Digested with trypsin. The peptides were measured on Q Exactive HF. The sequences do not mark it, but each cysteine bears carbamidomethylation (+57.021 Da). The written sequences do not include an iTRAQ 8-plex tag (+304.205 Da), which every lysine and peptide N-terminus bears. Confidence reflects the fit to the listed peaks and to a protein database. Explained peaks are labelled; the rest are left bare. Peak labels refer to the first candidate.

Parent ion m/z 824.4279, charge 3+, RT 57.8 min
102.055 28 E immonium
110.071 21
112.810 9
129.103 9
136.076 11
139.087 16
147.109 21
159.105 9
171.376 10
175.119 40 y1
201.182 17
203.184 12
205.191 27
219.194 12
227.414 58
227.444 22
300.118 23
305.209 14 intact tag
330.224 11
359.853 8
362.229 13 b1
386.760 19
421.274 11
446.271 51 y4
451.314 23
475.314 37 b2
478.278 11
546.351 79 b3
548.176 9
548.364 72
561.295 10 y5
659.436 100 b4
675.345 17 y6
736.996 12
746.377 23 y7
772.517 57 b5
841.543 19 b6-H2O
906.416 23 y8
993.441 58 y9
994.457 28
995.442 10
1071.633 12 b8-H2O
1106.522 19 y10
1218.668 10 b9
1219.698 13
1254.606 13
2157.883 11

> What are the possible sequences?
GLAILSETEFLSCANDASIR [confident, 99%]

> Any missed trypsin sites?
Zero missed sites.

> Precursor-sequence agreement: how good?
The expected m/z is 824.4300, making the error -2.5 ppm.

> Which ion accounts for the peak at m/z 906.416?
m/z 906.416, ion y8, the last 8 residues (CANDASIR), charge 1+.

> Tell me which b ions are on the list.
b1, b2, b3, b4, b5 and b9.